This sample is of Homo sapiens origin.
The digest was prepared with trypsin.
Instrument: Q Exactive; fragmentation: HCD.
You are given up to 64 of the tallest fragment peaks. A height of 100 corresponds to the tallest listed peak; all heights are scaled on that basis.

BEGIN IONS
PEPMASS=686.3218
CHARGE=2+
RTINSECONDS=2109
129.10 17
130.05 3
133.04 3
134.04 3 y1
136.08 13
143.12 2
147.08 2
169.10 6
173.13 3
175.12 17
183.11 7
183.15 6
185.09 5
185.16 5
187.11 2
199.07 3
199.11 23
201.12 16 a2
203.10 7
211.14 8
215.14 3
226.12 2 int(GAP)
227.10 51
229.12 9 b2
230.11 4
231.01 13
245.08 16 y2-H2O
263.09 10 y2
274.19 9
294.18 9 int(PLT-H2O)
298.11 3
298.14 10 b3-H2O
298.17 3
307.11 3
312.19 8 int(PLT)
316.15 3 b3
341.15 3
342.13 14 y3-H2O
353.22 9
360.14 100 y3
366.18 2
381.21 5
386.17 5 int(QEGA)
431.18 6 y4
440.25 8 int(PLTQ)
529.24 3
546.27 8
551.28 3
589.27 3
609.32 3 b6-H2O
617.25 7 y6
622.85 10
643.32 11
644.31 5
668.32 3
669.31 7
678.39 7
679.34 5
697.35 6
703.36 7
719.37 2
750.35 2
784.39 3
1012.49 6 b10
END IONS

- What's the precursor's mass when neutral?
  1370.629 Da, the result of (m/z minus 1.00728) times 2.

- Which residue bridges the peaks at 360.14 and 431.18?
  The step is 71.04; alanine (A) has residue mass 71.04 and matches it.

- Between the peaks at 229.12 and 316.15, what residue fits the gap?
  For a gap of 87.03, the match is serine (S), with residue mass 87.03.

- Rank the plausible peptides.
  EVSPLTQEGAPED
Match probability: 0.99
Also possible: none close

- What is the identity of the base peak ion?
  The annotation at m/z 360.14 is y3, which stands for the last 3 residues (PED), charge 1+.

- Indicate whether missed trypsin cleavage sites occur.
  Missed sites: 0.

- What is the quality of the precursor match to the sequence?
  Expected m/z 686.3174; deviation +6.5 ppm.

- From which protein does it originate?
  Filensin (BFSP1, Q12934), residues 418 to 430.